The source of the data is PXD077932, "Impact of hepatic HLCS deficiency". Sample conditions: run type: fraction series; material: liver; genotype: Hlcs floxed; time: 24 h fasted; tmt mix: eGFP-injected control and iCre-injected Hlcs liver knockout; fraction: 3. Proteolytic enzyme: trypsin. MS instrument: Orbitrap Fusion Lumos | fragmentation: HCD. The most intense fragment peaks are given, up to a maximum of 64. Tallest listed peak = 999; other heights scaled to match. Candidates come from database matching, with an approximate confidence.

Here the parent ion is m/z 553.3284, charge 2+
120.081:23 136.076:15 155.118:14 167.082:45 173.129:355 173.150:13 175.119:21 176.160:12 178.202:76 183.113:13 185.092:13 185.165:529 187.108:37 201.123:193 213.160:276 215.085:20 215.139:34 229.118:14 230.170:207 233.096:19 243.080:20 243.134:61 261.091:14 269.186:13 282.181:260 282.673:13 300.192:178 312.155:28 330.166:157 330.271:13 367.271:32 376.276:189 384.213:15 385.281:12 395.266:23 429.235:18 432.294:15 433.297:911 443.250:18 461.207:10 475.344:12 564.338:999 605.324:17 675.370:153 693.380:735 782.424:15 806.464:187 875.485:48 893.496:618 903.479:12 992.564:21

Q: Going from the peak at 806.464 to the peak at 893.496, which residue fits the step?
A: Here the gap is 87.032, a match for serine (S) with its residue mass of 87.032.

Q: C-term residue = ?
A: Lysine, K.

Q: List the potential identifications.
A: LVSLEMGK(+229.16)
Assignment confidence: 99%

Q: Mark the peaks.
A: 376.28 -> y1 +K(+229.16), 433.30 -> y2 +G, 564.34 -> y3 +M, 693.38 -> y4 +E, 806.46 -> y5 +L, 893.50 -> y6 +S, 992.56 -> y7 +V, 213.16 -> b2 +LV, 300.19 -> b3 +S, 675.37 -> y4-H2O, 875.49 -> y6-H2O, 282.18 -> b3-H2O, 395.27 -> b4-H2O, 185.17 -> a2, 173.13 -> int SL-CO, 183.11 -> int SL-H2O, 187.11 -> int VS, 201.12 -> int SL, 215.14 -> int LE-CO, 233.10 -> int EM-CO, 243.08 -> int EM-H2O, 243.13 -> int LE, 261.09 -> int EM, 312.16 -> int SLE-H2O, 330.17 -> int SLE, 429.24 -> int VSLE, 461.21 -> int SLEM, 230.17 -> tag ion

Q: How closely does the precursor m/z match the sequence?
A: A theoretical m/z of 553.3281 puts the error at +0.6 ppm.